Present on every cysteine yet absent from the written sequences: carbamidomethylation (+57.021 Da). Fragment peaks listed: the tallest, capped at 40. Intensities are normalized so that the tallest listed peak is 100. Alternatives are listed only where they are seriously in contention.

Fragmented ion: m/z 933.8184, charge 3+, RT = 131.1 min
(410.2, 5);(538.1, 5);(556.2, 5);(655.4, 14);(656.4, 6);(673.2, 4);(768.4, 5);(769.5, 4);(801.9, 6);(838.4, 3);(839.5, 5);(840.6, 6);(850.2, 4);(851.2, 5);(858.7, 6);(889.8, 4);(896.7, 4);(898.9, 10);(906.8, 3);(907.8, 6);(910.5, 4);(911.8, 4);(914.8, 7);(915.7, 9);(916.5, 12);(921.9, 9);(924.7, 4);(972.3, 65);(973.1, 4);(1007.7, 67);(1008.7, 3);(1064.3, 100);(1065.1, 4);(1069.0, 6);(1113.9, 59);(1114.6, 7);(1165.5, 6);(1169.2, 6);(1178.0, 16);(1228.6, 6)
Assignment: ETNTQVIAGGLINTIDEVNEAVKN[Deamidated]GAK
Certainty: 60%
Other contenders: ETNTQVIAGGLINTIDEVN[Deamidated]EAVKNGAK (prob. 10%); ETNTQVIAGGLIN[Deamidated]TIDEVNEAVKNGAK (prob. 5%); anything else (prob. 25%)
These differ only in where the modification sits.
Observed mass: 2798.433 Da
Fragment matches (best match): 801.9 y_15²⁺, 858.7 y_16²⁺ +I, 972.3 y_19²⁺ +GGL, 1007.7 y_20²⁺ +A, 1064.3 y_21²⁺ +I, 1113.9 y_22²⁺ +V, 1178.0 y_23²⁺ +Q, 673.2 b_6, 556.2 b_5-H2O, 655.4 b_6-H2O, 768.4 b_7-H2O

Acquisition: Organism of origin: Staphylococcus aureus subsp. aureus str. Newman. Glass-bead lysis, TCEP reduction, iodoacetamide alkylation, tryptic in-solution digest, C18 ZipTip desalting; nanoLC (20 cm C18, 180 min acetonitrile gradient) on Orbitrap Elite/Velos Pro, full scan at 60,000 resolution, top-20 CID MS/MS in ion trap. Experimental condition: strain: Newman; material: cells; medium: chemically defined medium without methionine; treatment: methionine addition after methionine deprivation; dose: 10 mM methionine; time: 60 min after methionine addition; method: Orbitrap Elite, label-free. The digest was prepared with trypsin. The method of fragmentation was CID. Expect fragment mass errors of up to 0.5 m/z.